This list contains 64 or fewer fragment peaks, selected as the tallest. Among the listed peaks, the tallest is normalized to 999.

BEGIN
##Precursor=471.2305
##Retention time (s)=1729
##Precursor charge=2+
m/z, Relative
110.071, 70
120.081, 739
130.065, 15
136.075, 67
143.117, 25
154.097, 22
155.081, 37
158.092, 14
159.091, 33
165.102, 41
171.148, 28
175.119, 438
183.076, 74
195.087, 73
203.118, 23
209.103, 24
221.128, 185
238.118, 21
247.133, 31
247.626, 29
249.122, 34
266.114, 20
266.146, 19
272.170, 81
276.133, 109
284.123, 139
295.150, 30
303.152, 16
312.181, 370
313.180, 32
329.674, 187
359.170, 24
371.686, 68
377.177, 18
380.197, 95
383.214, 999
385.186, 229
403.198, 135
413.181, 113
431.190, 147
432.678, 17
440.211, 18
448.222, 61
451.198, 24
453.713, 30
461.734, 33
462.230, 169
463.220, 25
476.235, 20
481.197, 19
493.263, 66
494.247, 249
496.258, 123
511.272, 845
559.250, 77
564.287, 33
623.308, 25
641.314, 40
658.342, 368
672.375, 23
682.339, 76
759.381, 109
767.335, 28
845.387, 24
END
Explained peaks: [(110.071, "imm H"), (120.081, "imm F"), (155.081, "a2"), (158.092, "y1-NH3"), (175.119, "y1"), (183.076, "b2"), (209.103, "int(AH)"), (221.128, "int(TF-CO)"), (247.626, "y4-NH3^2+"), (249.122, "int(TF)"), (266.114, "b3-H2O"), (276.133, "int(FQ)"), (284.123, "b3"), (295.150, "y2-NH3"), (312.181, "y2"), (329.674, "y5^2+"), (371.686, "y6-NH3^2+"), (380.197, "y6^2+"), (383.214, "y3"), (403.198, "a4"), (413.181, "b4-H2O"), (431.190, "b4"), (462.230, "prec-H2O^2+"), (493.263, "y4-H2O"), (494.247, "y4-NH3"), (511.272, "y4"), (559.250, "b5"), (641.314, "y5-NH3"), (658.342, "y5"), (759.381, "y6"), (767.335, "b7")]
Interpretation: [-17.0265]-QATFQAHR (prob. 99%)
PTMs: cyclisation to pyroglutamate on the N-terminus
Share of listed intensity explained: 82%
Backbone bonds with an ion: 6 of 7
Species: Homo sapiens
Neutral mass: 940.446 Da
Residues the ladder does not order: Q1-A2

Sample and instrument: The sample is from Homo sapiens. Fragmented using HCD.